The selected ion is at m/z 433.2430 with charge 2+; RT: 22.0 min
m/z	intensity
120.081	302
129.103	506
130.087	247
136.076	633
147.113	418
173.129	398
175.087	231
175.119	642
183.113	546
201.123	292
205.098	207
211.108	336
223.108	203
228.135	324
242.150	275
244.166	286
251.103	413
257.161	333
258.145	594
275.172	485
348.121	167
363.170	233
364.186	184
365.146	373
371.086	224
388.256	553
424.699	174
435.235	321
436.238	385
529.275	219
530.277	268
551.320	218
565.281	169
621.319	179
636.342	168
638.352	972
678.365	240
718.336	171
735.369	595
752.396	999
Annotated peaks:
y1 147.113
y2 275.172
y3 388.256
y4 551.320
y5 638.352
y6 752.396
b2 228.135
y1-H2O 129.103
y1-NH3 130.087
y2-H2O 257.161
y2-NH3 258.145
y5-NH3 621.319
y6-NH3 735.369
b2-NH3 211.108
internal SY-CO 223.108
internal LQ 242.150
internal SY 251.103
internal SYL 364.186
internal NSY 365.146
immonium Y 136.076
Candidates:
1) LNSYLQK (near certain)
Mods: none
Elemental formula: C39H64N10O12
Error: +1.1 ppm
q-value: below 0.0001
Measured neutral mass: 864.471 Da

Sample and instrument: Source organism: Moorella thermoacetica ATCC 39073. Sample conditions: strain: ATCC 39073. The protease here was trypsin. Mass spectrometer: Orbitrap Fusion Lumos. Fragmentation method: HCD.